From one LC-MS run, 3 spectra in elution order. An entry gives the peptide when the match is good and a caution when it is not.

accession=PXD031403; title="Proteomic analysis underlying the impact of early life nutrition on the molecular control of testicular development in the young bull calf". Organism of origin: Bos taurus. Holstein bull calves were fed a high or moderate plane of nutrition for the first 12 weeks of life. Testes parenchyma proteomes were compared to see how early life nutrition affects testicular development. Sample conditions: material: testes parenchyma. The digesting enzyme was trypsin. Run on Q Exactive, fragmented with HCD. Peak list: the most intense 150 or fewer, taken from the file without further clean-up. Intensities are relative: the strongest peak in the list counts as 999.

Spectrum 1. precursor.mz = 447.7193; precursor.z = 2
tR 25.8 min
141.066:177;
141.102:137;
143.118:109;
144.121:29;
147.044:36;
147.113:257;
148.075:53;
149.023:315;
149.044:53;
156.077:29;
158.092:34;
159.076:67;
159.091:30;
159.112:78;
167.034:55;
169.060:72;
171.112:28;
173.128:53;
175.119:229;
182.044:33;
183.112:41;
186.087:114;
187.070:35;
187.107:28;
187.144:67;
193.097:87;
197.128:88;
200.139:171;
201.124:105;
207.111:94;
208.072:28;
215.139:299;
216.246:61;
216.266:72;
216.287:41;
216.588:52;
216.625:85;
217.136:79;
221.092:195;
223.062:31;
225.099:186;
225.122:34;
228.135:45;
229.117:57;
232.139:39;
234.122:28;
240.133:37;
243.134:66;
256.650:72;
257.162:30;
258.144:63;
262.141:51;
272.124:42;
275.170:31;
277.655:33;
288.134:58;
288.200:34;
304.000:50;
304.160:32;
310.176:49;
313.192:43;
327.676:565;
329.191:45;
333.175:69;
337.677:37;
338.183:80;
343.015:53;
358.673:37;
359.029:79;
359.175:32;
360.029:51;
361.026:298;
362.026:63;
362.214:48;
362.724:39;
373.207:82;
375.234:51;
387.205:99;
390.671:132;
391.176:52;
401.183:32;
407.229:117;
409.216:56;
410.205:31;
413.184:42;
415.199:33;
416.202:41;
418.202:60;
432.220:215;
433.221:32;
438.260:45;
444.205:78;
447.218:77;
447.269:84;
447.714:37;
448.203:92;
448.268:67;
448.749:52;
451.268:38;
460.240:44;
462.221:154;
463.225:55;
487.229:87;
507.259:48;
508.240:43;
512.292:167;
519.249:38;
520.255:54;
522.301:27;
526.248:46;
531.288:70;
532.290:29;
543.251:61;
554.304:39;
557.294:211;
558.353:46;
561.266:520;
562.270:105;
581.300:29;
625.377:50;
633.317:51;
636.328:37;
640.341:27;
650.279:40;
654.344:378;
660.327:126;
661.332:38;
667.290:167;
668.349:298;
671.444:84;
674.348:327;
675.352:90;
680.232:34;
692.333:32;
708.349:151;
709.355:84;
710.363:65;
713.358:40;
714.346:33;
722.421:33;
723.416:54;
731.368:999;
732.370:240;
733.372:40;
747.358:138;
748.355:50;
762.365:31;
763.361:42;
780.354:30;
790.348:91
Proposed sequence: YGLEQER 75% / anything else 25%
Marked peaks: {"158.092": "y1-NH3", "175.119": "y1", "193.097": "a2", "221.092": "b2", "304.160": "y2", "337.677": "y5(2+)", "432.220": "y3", "433.221": "y3 isotope", "543.251": "y4-H2O", "561.266": "y4", "562.270": "y4 isotope", "674.348": "y5", "675.352": "y5 isotope", "713.358": "y6-H2O", "714.346": "y6-NH3", "731.368": "y6", "732.370": "y6 isotope", "733.372": "y6 2nd isotope"}

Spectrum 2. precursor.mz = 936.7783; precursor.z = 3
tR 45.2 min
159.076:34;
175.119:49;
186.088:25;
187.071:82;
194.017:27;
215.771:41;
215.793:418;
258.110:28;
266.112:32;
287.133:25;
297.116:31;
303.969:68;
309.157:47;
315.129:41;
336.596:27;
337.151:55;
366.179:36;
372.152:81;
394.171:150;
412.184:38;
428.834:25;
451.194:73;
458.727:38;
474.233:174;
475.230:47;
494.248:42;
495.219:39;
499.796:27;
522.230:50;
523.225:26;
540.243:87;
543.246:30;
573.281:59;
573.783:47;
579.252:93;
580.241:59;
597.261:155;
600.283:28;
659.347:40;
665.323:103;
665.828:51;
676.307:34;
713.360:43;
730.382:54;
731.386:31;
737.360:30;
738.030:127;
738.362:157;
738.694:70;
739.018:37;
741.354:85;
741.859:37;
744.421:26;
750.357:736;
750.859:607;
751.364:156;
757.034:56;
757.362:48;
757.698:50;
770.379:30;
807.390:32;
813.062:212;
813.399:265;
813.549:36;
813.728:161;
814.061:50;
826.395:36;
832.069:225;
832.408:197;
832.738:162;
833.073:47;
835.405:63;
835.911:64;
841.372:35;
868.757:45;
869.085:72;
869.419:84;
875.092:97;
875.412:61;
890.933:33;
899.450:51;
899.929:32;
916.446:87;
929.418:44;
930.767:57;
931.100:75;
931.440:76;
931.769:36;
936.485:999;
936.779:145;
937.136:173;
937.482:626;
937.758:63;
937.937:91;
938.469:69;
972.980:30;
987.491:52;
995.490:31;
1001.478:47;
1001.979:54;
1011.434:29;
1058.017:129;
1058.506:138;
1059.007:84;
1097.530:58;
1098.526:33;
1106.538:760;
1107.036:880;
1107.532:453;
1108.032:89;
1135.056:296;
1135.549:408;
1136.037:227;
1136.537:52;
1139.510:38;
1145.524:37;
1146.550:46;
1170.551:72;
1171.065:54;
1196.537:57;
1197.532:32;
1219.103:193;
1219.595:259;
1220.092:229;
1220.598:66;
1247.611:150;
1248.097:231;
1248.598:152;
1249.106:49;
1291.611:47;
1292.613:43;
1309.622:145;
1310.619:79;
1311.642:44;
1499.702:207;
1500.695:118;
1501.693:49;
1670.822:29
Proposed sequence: GEQGPAGPP[Oxidation]GFQGLP[Oxidation]GP[Oxidation]AGTAGEAGKP[Oxidation]GER 75% / anything else 25%
Marked peaks: {"159.076": "a2", "175.119": "y1", "186.088": "internal-QG", "187.071": "b2", "258.110": "internal-EQ", "287.133": "a3", "297.116": "b3-H2O", "315.129": "b3", "372.152": "b4", "412.184": "internal-EQGP", "451.194": "b5-H2O", "458.727": "y9(2+)", "474.233": "y4", "494.248": "y10(2+)", "522.230": "b6-H2O", "523.225": "b6-NH3", "540.243": "b6", "573.281": "y12(2+)", "573.783": "y12(2+) isotope", "579.252": "b7-H2O", "580.241": "b7-NH3", "597.261": "b7", "600.283": "y13-NH3(2+)", "659.347": "y6", "665.323": "y14(2+)", "665.828": "y14(2+) isotope", "676.307": "b8-H2O", "713.360": "y7-NH3", "730.382": "y7", "731.386": "y7 isotope", "741.354": "y16-H2O(2+)", "741.859": "y16-H2O(2+) isotope", "750.357": "y16(2+)", "750.859": "y16(2+) isotope", "751.364": "y16(2+) 2nd isotope", "826.395": "y18-H2O(2+)", "832.069": "y27(3+)", "832.408": "y27(3+) isotope", "832.738": "y27(3+) 2nd isotope", "833.073": "y27(3+) 3rd isotope", "835.405": "y18(2+)", "835.911": "y18(2+) isotope", "890.933": "y19-NH3(2+)", "899.450": "y19(2+)", "916.446": "y9", "930.767": "p-H2O(3+)", "931.100": "p-H2O(3+) isotope", "931.440": "p-H2O(3+) 2nd isotope", "931.769": "p-H2O(3+) 3rd isotope", "936.779": "p(3+)", "972.980": "y20(2+)", "987.491": "y10", "1001.478": "y21(2+)", "1001.979": "y21(2+) isotope", "1011.434": "b11", "1058.017": "y22(2+)", "1097.530": "y23-H2O(2+)", "1106.538": "y23(2+)", "1107.036": "y23(2+) isotope", "1107.532": "y23(2+) 2nd isotope", "1108.032": "y23(2+) 3rd isotope", "1135.056": "y24(2+)", "1135.549": "y24(2+) isotope", "1139.510": "b12", "1170.551": "y25(2+)", "1196.537": "b13", "1197.532": "b13 isotope", "1219.103": "y26(2+)", "1219.595": "y26(2+) isotope", "1220.092": "y26(2+) 2nd isotope", "1220.598": "y26(2+) 3rd isotope", "1247.611": "y27(2+)", "1291.611": "b14-H2O", "1292.613": "b14-H2O isotope", "1309.622": "b14", "1310.619": "b14 isotope", "1311.642": "y28(2+)", "1499.702": "y16", "1500.695": "y16 isotope", "1501.693": "y16 2nd isotope"}

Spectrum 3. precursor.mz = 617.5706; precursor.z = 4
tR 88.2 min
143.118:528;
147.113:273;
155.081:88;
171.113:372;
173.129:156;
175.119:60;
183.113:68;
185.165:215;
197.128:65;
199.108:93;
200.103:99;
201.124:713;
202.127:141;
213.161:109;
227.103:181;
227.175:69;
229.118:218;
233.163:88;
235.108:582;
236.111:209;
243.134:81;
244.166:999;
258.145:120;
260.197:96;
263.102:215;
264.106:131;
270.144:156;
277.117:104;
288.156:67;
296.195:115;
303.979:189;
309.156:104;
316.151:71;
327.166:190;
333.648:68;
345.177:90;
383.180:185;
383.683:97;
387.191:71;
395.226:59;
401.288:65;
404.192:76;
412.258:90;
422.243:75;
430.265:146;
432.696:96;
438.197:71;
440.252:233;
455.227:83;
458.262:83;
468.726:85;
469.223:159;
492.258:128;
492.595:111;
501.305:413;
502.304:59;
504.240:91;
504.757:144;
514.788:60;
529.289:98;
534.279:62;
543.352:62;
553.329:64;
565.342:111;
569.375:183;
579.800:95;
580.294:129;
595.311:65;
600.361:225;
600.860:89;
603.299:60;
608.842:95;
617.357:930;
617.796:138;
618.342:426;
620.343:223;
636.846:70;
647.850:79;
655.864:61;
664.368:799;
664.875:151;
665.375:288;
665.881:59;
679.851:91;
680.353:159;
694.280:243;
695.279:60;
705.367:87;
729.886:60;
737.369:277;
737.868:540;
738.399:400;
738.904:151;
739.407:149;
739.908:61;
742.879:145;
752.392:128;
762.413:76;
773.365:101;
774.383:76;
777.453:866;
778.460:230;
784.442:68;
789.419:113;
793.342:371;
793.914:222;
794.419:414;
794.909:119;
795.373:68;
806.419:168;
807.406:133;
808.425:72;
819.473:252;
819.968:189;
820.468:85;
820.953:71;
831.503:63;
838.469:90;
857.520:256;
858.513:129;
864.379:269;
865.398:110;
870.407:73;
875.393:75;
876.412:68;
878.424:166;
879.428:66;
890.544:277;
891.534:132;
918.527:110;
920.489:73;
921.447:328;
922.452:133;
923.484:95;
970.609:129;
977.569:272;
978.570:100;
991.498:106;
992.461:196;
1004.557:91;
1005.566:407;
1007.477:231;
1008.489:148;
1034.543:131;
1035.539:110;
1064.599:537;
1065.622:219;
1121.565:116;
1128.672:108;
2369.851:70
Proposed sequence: DSGRDYVAQFEASALGK[Carbamidomethyl]QLNLK 70% / anything else 30%
Marked peaks: {"147.113": "y1", "244.166": "y4(2+)", "260.197": "y2", "432.696": "b8(2+)", "600.361": "y11(2+)", "600.860": "y11(2+) isotope", "655.864": "y12-H2O(2+)", "694.280": "b6", "695.279": "b6 isotope", "774.383": "b21(3+)", "793.342": "b7", "857.520": "y7", "864.379": "b8", "970.609": "y8", "1128.672": "y10"}